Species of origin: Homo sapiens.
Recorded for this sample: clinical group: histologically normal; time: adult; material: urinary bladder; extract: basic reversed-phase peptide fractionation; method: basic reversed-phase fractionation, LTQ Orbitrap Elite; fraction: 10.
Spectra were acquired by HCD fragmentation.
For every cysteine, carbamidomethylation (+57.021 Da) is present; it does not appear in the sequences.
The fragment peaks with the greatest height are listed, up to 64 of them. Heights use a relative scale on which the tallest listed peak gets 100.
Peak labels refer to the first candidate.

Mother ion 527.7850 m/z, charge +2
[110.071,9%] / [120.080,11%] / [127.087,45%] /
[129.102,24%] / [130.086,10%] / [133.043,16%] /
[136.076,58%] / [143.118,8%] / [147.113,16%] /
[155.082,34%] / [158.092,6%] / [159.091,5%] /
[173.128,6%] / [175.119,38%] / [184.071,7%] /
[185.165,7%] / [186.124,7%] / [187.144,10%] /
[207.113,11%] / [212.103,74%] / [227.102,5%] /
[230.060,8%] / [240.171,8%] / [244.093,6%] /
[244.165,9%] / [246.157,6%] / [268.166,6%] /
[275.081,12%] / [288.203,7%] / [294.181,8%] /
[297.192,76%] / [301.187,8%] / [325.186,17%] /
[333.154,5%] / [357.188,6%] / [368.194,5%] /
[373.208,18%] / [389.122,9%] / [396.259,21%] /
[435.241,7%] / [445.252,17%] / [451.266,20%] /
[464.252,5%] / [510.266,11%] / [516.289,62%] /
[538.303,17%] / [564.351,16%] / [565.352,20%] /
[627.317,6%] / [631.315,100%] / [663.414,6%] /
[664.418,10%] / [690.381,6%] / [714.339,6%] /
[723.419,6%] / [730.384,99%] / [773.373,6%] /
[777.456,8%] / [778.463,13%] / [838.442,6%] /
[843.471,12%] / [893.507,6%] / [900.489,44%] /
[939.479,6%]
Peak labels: 175.119 y_1 +R; 246.157 y_2 +A; 445.252 y_4 +AQ; 516.289 y_5 +A; 631.315 y_6 +D; 730.384 y_7 +V; 843.471 y_8 +L; 900.489 y_9 +G; 155.082 b_2 +GP; 212.103 b_3 +G; 325.186 b_4 +L; 158.092 y_1-NH3; 357.188 y_3-NH3; 127.087 a_2; 297.192 a_4; 268.166 int. PGL
ID: GPGLVDAAQAR
ID confidence: 0.99
Theoretical neutral mass: 1053.5567 Da
Matched intensity: 56%
Bond coverage: 8 of 10
Protein's organism: Homo sapiens
Residues whose order the peaks leave open: G1-P2, A8-Q9